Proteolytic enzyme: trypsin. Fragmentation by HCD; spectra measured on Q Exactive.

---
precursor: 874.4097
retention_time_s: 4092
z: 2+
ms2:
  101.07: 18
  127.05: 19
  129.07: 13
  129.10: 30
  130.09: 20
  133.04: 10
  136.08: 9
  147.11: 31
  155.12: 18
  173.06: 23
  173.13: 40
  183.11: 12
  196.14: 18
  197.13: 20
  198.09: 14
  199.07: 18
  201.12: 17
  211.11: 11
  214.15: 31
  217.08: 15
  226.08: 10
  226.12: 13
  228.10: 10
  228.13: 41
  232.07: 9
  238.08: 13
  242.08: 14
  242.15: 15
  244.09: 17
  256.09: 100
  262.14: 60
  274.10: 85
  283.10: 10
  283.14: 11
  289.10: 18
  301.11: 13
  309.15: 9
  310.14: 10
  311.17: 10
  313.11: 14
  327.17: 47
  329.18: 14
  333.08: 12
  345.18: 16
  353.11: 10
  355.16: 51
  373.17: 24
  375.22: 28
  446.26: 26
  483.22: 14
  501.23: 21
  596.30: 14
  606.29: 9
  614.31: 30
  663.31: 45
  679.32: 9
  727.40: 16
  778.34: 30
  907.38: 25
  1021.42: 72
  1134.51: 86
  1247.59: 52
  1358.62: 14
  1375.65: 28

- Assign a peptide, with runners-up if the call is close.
  GDTVQILNEDGC(+57.02)ALDK (prob. 99%)

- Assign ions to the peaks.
  101.07 (Imm-Q); 129.10 (y1-H2O); 130.09 (y1-NH3); 133.04 (Imm-C(cam)); 147.11 (y1); 173.06 (b2); 173.13 (internal-TV-CO); 183.11 (internal-TV-H2O); 199.07 (internal-DT-H2O); 201.12 (internal-TV); 214.15 (internal-QI-CO); 217.08 (internal-DT); 226.08 (internal-NE-H2O); 228.13 (internal-VQ); 232.07 (internal-C(+57.02)A); 242.15 (internal-QI); 244.09 (internal-NE); 256.09 (b3-H2O); 262.14 (y2); 274.10 (b3); 289.10 (internal-GC(+57.02)A); 311.17 (internal-TVQ-H2O); 329.18 (internal-TVQ); 333.08 (internal-DGC(+57.02)); 345.18 (a4); 355.16 (b4-H2O); 373.17 (b4); 375.22 (y3); 446.26 (y4); 483.22 (b5-H2O); 501.23 (b5); 596.30 (b6-H2O); 606.29 (y5); 614.31 (b6); 663.31 (y6); 679.32 (y12-H2O++); 727.40 (b7); 778.34 (y7); 907.38 (y8); 1021.42 (y9); 1134.51 (y10); 1247.59 (y11); 1358.62 (y12-NH3); 1375.65 (y12)

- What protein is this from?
  Bm5274 (Bm5274, A0A0H5S905), residues 208 to 223.

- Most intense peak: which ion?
  m/z 256.09 is due to b3-H2O, that is, the first 3 residues (GDT), charge 1+ after loss of water.